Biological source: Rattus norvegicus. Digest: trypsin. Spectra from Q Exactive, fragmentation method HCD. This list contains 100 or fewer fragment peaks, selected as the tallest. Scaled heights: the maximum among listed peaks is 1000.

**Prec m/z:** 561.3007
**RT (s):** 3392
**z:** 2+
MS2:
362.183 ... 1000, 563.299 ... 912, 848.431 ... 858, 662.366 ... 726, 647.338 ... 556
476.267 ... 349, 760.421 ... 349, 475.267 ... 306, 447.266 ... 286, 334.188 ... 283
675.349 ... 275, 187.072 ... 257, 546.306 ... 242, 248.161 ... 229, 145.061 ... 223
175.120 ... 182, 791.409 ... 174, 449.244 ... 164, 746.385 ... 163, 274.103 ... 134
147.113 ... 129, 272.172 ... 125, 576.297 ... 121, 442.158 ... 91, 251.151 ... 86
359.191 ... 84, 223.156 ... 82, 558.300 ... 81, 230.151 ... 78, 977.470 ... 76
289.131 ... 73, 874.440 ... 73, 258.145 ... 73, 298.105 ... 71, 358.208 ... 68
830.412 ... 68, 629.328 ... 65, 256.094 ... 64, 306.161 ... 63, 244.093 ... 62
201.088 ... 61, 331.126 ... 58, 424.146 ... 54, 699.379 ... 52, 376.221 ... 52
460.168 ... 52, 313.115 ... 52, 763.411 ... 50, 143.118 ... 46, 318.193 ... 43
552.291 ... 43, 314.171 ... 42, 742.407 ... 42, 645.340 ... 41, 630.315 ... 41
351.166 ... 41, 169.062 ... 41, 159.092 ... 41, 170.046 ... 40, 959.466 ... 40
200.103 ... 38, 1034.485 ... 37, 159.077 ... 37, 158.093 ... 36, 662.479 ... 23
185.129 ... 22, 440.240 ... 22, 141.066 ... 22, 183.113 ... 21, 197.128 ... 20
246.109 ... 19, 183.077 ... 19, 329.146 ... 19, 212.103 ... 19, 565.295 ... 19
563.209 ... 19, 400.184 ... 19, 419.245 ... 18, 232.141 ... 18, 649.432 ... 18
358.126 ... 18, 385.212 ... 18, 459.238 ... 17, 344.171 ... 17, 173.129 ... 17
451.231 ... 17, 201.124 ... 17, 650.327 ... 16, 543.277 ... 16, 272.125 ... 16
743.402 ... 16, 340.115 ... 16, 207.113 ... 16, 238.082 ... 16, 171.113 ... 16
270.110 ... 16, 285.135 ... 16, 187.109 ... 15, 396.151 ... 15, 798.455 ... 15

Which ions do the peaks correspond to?
m/z 147.113: y1
m/z 183.077: internal-AE-H2O
m/z 185.129: internal-LA
m/z 197.128: a2
m/z 200.103: internal-AQ
m/z 201.088: internal-AE
m/z 207.113: b2-H2O
m/z 223.156: internal-LH-CO
m/z 230.151: y2-H2O
m/z 248.161: y2
m/z 251.151: internal-LH
m/z 272.125: internal-AEA
m/z 314.171: internal-LAE
m/z 329.146: internal-EAQ
m/z 334.188: a3
m/z 344.171: b3-H2O
m/z 358.208: y3-H2O
m/z 359.191: y3-NH3
m/z 362.183: b3
m/z 376.221: y3
m/z 385.212: internal-LAEA
m/z 400.184: internal-AEAQ
m/z 440.240: y8-H2O++
m/z 449.244: y8++
m/z 451.231: internal-HLAE
m/z 475.267: b4
m/z 546.306: b5
m/z 576.297: y5
m/z 629.328: y6-H2O
m/z 630.315: y6-NH3
m/z 647.338: y6
m/z 675.349: b6
m/z 742.407: y7-H2O
m/z 743.402: y7-NH3
m/z 746.385: b7
m/z 760.421: y7
m/z 874.440: b8

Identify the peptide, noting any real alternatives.
1. [Gln->pyro-Glu]-QLHLAEAQTK (firm)